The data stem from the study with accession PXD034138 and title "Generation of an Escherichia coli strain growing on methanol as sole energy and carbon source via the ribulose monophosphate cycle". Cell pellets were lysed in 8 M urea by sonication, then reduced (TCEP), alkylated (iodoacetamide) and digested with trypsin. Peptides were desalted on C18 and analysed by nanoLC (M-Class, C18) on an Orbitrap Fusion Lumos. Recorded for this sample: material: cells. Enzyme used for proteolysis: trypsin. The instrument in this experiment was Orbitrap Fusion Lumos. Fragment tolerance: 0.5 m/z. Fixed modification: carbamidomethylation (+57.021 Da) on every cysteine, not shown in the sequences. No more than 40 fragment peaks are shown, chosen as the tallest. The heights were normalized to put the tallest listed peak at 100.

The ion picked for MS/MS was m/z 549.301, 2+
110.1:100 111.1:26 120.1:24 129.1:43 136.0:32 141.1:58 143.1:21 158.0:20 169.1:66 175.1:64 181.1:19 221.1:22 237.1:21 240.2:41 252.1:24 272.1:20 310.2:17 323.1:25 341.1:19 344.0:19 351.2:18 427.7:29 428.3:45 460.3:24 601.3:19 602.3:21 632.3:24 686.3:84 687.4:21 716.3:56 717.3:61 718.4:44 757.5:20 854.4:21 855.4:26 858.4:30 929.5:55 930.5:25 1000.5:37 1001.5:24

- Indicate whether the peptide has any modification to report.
  Nope.

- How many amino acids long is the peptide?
  The peptide is 11 residues long.

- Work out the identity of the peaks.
  y6 (686.3); b2 (169.1); y1 (175.1); a2 (141.1); y9 (929.5); b3 (240.2); y10 (1000.5); y8 (858.4); y9 iso1 (930.5); b4-H2O (323.1); y4 (460.3); y10 iso1 (1001.5); y6 iso1 (687.4); y1-NH3 (158.0); y7 (757.5); b4 (341.1)

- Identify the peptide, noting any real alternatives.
  PAATAPELTAR, confident, 99%

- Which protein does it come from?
  Leu/Ile/Val-binding protein (livJ, P0AD98), residues 122 to 132; number of other genes with the same peptide: 1.

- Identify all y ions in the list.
  y1, y4, y6, y7, y8, y9 and y10.